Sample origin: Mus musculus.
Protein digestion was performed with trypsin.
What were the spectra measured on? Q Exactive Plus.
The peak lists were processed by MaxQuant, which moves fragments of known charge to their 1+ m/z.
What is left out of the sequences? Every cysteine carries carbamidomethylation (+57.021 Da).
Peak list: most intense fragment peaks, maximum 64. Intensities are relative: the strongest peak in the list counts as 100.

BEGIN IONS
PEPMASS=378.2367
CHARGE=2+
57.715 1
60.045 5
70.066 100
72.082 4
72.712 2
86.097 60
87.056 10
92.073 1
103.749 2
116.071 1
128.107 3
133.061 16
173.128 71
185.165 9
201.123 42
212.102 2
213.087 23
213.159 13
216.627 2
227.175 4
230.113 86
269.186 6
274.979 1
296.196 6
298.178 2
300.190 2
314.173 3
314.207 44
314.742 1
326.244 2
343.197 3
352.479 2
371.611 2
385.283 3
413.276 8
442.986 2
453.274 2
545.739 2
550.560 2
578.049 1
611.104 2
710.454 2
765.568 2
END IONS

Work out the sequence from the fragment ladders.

At charge 2+, a precursor m/z of 378.2367 gives a neutral mass of 754.459 Da.

Beginning at water plus a proton (19.018), read the y ions from the C-terminus:
y1 133.061: +114.043 = N
y2 230.113: +97.052 = P
y3 343.197: +113.084 = L/I
Remaining mass between the last y ion and MH+: 412.27 = a gap of unknown composition

b-ion ladder, read starting at the N-terminus, from a single proton (1.007):
b2 201.123: +200.116 = possibly L/I + S, or T + V
b3 314.207: +113.084 = L/I
b4 413.276: +99.069 = V
MH+ minus water minus the last b ion: 324.18 = a gap of unknown composition

Combined: (200.116 Da)LVLPN. These steps give only the mass of each gap. Leu and Ile weigh the same, so both are written L.

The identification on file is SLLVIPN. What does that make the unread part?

- SL: calculated 200.116, observed 200.116
Whole peptide: calculated 754.459 Da, measured 754.459.

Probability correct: 95%
Ion assignments: 70.066 is immonium P; 230.113 is y2; 173.128 is a2; 86.097 is immonium L/I; 314.207 is b3; 201.123 is b2; 213.087 is y2-NH3; 133.061 is y1; 213.159 is int. LV; 87.056 is immonium N; 185.165 is int. LV-CO; 413.276 is b4; 296.196 is b3-H2O; 60.045 is a1; 72.082 is immonium V; 227.175 is int. LL; 385.283 is a4; 343.197 is y3; 212.102 is y2-H2O; 326.244 is int. LLV